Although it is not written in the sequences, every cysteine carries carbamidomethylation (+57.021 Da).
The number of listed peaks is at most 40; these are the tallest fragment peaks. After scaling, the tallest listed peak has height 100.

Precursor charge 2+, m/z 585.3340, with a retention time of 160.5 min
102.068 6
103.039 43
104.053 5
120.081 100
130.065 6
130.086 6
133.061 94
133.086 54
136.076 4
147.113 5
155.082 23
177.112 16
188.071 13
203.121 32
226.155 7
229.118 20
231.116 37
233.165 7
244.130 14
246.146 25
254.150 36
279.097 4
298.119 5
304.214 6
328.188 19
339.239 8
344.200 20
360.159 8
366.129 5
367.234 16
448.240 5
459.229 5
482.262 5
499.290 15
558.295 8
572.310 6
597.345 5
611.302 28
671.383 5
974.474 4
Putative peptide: MVLVDLPGVIN (99%)
Modified residues: none
Molecular formula: C53H92N12O15S
Calculated mass: 1168.6526 Da
From protein: Dynamin-like GTPase OPA1, mitochondrial (OPA1, O60313)
Precursor neutral mass: 1168.653 Da
Matched peaks: 133.061 y1 +N, 246.146 y2 +I, 499.290 y5 +PGV, 231.116 b2 +MV, 344.200 b3 +L, 558.295 b5 +VD, 671.383 b6 +L, 229.118 y2-NH3, 328.188 y3-NH3, 482.262 y5-NH3, 203.121 a2, 254.150 int. PGV, 367.234 int. LPGV, 104.053 imm M

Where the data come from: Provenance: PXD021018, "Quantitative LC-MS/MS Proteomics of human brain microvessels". Source organism: Homo sapiens. Brain microvessel protein solubilised with sodium deoxycholate, FASP digestion with Lys-C and trypsin, C18 desalting; 180 min reversed-phase gradient on UltiMate 3000 nanoLC coupled to Q Exactive HF, positive mode data-dependent acquisition. The protein sample was treated with trypsin for digestion. Fragmentation was carried out by HCD, with Q Exactive HF as the instrument.